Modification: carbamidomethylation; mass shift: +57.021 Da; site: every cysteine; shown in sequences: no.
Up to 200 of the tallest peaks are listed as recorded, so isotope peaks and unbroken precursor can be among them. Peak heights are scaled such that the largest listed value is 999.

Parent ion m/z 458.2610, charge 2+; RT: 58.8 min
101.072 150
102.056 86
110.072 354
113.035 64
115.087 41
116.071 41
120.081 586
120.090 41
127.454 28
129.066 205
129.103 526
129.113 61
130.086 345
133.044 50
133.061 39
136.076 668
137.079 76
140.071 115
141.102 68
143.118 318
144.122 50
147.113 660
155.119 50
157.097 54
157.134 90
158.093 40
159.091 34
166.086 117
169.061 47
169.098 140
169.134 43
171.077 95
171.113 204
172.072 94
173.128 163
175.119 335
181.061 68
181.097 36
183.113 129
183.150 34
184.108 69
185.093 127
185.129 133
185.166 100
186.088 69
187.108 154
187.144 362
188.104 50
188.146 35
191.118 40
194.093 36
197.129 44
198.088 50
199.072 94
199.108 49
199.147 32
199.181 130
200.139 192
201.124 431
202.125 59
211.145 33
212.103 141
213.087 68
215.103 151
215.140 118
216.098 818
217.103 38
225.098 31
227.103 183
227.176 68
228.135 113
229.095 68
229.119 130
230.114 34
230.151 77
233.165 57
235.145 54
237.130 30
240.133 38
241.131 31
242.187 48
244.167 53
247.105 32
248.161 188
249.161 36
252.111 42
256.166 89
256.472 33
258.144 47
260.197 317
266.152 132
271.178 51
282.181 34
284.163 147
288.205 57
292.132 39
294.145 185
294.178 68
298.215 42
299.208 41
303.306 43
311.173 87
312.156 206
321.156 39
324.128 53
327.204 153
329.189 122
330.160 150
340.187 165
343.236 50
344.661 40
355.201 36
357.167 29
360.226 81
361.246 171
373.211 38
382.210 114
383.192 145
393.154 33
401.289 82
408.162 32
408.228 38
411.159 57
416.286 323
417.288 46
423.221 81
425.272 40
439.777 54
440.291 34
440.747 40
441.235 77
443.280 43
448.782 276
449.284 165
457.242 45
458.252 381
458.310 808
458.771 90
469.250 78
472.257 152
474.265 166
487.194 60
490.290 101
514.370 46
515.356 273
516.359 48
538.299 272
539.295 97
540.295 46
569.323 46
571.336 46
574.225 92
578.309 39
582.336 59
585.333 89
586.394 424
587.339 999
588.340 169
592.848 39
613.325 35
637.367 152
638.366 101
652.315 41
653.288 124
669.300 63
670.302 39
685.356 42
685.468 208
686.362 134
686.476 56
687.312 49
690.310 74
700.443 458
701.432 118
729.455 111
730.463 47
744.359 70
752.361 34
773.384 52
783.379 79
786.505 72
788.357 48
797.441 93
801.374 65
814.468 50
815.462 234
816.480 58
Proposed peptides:
1) TNLPELTK, probability 99%
Share of listed intensity explained: 23%; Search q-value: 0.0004; Neutral mass: 914.507 Da; Order not fixed by the main ion series: none
Interpreted peaks: 147.113 y1, 248.161 y2, 361.246 y3, 490.290 y4, 587.339 y5, 294.178 y5²⁺, 814.468 y7, 216.098 b2, 329.189 b3, 129.103 y1-H2O, 130.086 y1-NH3, 230.151 y2-H2O, 343.236 y3-H2O, 237.130 y4-NH3²⁺, 569.323 y5-H2O, 797.441 y7-NH3, 198.088 b2-H2O, 199.072 b2-NH3, 311.173 b3-H2O, 312.156 b3-NH3, 408.228 b4-H2O, 188.104 a2, 340.187 LPE internal, 441.235 PELT internal, 102.056 Imm-E, 217.103 b2 13C, 588.340 y5 13C

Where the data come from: Proteolysis: trypsin. Fragmentation = HCD.